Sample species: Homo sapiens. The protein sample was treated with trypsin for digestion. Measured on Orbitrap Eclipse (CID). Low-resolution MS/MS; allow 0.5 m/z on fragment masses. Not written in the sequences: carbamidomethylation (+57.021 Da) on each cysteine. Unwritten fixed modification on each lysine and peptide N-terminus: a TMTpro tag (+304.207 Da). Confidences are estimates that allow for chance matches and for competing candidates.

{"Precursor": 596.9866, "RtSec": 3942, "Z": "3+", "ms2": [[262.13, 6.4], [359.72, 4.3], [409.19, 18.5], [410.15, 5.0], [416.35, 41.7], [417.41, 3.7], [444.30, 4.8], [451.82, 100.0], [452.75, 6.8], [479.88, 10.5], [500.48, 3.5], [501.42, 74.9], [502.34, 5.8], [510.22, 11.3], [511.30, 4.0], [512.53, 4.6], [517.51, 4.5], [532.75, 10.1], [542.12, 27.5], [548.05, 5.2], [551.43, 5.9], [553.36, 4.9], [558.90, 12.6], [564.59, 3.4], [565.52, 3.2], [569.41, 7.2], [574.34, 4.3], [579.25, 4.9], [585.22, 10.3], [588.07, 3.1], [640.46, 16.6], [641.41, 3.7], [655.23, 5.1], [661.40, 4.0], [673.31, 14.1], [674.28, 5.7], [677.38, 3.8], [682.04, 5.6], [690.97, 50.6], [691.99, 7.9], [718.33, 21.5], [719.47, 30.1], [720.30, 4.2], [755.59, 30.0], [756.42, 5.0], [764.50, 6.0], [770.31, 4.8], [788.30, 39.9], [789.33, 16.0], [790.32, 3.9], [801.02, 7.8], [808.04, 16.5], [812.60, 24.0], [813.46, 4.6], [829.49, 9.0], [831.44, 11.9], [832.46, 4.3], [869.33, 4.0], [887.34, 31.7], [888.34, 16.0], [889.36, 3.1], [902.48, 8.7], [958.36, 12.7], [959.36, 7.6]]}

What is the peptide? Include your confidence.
{"VAGEGLAVDYTFSR": "99%"}

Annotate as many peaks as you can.
262.13 (y2), 409.19 (y3), 510.22 (y4), 673.31 (y5), 788.30 (y6), 887.34 (y7), 444.30 (y7++), 958.36 (y8), 479.88 (y8++), 661.40 (b4), 718.33 (b5), 831.44 (b6), 416.35 (b6++), 902.48 (b7), 451.82 (b7++), 501.42 (b8++), 558.90 (b9++), 640.46 (b10++), 690.97 (b11++), 764.50 (b12++), 808.04 (b13++), 655.23 (y5-H2O), 770.31 (y6-H2O), 869.33 (y7-H2O), 755.59 (b12-H2O++), 410.15 (y3 M+1), 511.30 (y4 M+1), 674.28 (y5 M+1), 789.33 (y6 M+1), 832.46 (b6 M+1), 888.34 (y7 M+1), 959.36 (y8 M+1)

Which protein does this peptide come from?
AP-3 complex subunit beta-2 (AP3B2, Q13367), residues 866 to 879.